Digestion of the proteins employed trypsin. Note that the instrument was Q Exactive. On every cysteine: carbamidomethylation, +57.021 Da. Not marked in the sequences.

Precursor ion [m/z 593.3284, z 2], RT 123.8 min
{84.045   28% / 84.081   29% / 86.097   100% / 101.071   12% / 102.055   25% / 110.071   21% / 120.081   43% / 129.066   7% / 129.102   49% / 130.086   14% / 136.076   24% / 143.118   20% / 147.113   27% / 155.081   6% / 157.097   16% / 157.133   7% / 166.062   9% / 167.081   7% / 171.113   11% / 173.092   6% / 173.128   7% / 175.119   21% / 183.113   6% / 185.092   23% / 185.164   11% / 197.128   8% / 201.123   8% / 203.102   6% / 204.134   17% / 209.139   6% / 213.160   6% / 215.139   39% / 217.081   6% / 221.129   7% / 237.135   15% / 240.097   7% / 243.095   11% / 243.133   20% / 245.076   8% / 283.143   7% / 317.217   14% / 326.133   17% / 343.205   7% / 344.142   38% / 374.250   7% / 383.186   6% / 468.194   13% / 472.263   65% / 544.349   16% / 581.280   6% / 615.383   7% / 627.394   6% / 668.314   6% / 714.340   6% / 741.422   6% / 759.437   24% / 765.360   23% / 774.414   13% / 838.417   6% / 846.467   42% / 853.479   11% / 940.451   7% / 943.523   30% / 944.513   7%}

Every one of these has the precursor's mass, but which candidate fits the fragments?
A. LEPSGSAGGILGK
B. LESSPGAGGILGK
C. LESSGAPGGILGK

A. b and y ions that find a matching peak: 10 for A, 8 for B and 7 for C.

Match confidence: 0.99
Identified fragments: E-H2O immonium at 84.045, K-NH3 immonium at 84.081, L/I immonium at 86.097, E immonium at 102.055, y1-H2O at 129.102, y1-NH3 at 130.086, y1 at 147.113, y2 at 204.134, a2 at 215.139, b2 at 243.133, y3 at 317.217, y11(2+) at 472.263, y6 at 544.349, y7 at 615.383, y9-H2O at 741.422, y9 at 759.437, y10 at 846.467, y11 at 943.523